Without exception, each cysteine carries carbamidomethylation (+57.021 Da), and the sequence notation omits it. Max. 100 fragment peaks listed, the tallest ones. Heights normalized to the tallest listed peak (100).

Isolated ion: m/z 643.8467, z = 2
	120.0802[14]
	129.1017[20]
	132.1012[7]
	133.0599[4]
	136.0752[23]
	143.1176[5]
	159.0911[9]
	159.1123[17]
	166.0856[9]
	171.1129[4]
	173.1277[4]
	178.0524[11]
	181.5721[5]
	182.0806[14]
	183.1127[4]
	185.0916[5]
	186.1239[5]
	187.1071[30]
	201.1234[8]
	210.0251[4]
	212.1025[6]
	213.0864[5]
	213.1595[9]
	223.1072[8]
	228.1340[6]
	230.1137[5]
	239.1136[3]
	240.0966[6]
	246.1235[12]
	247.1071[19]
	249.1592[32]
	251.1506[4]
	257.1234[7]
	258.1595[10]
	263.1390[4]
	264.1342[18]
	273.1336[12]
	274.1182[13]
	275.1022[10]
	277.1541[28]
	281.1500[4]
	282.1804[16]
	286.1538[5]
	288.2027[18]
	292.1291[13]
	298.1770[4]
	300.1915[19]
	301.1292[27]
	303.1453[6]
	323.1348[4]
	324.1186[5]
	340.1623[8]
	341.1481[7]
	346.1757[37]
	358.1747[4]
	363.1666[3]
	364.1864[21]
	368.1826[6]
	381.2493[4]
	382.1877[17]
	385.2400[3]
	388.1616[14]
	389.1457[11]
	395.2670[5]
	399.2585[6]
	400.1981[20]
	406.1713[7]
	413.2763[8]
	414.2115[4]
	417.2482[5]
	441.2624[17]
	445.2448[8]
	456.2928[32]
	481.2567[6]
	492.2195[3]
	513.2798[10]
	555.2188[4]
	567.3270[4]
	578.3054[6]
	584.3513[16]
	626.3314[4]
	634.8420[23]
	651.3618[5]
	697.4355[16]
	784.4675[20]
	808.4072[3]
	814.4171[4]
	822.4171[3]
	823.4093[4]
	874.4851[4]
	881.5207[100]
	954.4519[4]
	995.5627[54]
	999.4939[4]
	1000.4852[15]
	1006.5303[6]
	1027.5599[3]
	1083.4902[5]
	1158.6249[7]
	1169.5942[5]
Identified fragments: 132.10 [y1]; 456.29 [y4]; 584.35 [y5]; 697.44 [y6]; 784.47 [y7]; 881.52 [y8]; 441.26 [y8++]; 995.56 [y9]; 1158.62 [y10]; 292.13 [b2]; 406.17 [b3]; 567.33 [y5-NH3]; 274.12 [b2-H2O]; 275.10 [b2-NH3]; 388.16 [b3-H2O]; 389.15 [b3-NH3]; 264.13 [a2]; 634.84 [precursor-H2O++]; 298.18 [internal PSL]; 136.08 [Imm-Y]
First choice: QYNPSLQPRAL, probability 99%
Calculated monoisotopic mass: 1285.6779 Da | Error: +0.7 ppm | Intensity explained: 36% | Bond coverage: 8 of 10 | Source protein: Neurofibromin (NF1, P21359) | Residues: 2239-2249 | Observed mass: 1285.679 Da | Stretches of unproven order: P8-A10

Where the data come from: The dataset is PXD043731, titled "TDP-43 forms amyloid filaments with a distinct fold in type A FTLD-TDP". Sampled organism(s): Homo sapiens. The proteins were cleaved with chymotrypsin. Recorded with HCD fragmentation (instrument: Orbitrap Eclipse).